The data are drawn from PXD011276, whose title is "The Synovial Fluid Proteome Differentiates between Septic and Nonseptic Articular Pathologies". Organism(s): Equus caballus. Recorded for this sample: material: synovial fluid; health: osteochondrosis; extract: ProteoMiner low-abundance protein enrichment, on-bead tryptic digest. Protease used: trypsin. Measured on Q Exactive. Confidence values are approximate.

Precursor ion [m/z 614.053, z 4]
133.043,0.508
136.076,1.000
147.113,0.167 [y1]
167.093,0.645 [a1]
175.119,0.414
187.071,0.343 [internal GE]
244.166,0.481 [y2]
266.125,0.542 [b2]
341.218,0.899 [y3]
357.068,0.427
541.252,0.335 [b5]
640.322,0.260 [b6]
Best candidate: H[Carbamidomethyl]AFAGVGSGESASGEAFHVEKPPK
Confidence in the match: speculative, 20%
Other possibilities: [Carbamidomethyl]-HAFAGVGSGESASGEAFHVEKPPK - speculative, 15%; something else - fair, 65%
Measured neutral mass: 2452.183 Da